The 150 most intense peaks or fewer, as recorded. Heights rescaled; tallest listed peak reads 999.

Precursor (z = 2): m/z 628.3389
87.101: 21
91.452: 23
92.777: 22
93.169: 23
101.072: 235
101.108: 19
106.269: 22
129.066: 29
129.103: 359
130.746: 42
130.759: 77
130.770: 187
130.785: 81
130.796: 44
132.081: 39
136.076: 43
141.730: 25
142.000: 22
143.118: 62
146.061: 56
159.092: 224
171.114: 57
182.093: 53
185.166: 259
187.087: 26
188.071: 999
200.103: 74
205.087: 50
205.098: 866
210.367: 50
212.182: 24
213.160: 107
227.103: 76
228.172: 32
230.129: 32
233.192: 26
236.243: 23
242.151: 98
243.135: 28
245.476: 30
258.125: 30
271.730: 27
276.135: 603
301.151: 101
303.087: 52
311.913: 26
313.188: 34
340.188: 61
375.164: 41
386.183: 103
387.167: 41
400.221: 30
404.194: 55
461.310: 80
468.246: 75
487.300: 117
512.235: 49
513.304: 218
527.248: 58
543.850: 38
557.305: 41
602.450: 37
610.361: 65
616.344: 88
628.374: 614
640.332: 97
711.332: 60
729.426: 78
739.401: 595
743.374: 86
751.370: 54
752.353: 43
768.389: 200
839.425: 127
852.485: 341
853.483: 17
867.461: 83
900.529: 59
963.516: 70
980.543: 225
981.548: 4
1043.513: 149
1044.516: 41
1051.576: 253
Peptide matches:
- IVKGDPELQAW (prob. 0.99)
Mods: none
Chemical formula: C58H90N14O17
Error: +1.9 ppm
Bond coverage: 7 of 10
Organism: Homo sapiens
Observed mass: 1254.663 Da
Order not fixed by the main ion series: I1-V2, K3-D5
Matched peaks:
m/z 101.072: immonium Q
m/z 101.108: immonium K
m/z 159.092: immonium W
m/z 185.166: a_2
m/z 187.087: y_1-H2O
m/z 200.103: QA internal
m/z 205.098: y_1
m/z 213.160: b_2
m/z 227.103: PE internal
m/z 228.172: VK internal
m/z 242.151: LQ internal
m/z 243.135: EL internal
m/z 258.125: y_2-H2O
m/z 276.135: y_2
m/z 301.151: KGD internal
m/z 313.188: LQA internal
m/z 340.188: PEL internal
m/z 386.183: y_3-H2O
m/z 387.167: y_3-NH3
m/z 400.221: VKGD internal
m/z 404.194: y_3
m/z 468.246: PELQ internal
m/z 513.304: b_5
m/z 610.361: b_6
m/z 739.401: b_7
m/z 743.374: y_6
m/z 852.485: b_8
m/z 853.483: b_8 iso1
m/z 963.516: b_9-NH3
m/z 980.543: b_9
m/z 981.548: b_9 iso1
m/z 1043.513: y_9
m/z 1044.516: y_9 iso1
m/z 1051.576: b_10

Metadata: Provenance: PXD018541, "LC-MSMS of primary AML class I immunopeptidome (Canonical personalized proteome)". The sample comes from Homo sapiens. About 98 million thawed leukemic blasts were snap-frozen. MHC class I peptides were immunopurified and analysed by label-free LC-MS/MS on a Q Exactive HF, mostly in two technical replicates per sample. Digestion: none; peptides measured without protease treatment. Data acquired on Q Exactive HF.